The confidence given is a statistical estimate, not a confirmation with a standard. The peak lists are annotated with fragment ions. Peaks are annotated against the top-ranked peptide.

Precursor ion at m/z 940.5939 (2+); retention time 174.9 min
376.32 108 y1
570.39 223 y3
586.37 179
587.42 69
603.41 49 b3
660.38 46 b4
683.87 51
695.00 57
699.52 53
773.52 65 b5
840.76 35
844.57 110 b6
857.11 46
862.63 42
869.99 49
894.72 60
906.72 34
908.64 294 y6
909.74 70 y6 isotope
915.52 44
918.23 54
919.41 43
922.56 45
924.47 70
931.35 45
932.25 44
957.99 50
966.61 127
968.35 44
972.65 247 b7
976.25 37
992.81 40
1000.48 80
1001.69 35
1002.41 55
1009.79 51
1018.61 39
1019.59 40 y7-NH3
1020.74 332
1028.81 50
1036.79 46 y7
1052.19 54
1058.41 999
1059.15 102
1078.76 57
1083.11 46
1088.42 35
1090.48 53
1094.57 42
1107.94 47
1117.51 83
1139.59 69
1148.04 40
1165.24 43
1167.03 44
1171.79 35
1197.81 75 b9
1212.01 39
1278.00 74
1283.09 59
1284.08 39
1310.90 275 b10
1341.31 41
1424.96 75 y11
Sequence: (tmt)-LLFGIAQPQLPPK(tmt)
Match confidence: near certain
Other candidates: -
Modified residues: a TMT 6/10/11-plex tag on the N-terminus and a TMT 6/10/11-plex tag on K13; Formula: C85[13C]8H152N18[15N]2O20; From protein: GPI-anchor transamidase component PIGS (PIGS, Q96S52); Taxon: Homo sapiens; Precursor neutral mass: 1879.173 Da; Order not fixed by the main ion series: L1-L2, P8-Q9

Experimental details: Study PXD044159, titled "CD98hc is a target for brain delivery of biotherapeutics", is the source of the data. Species of origin: Homo sapiens. Digestion: trypsin. Spectra from Orbitrap Fusion, fragmentation method CID. Fragment m/z values are accurate only to about 0.5.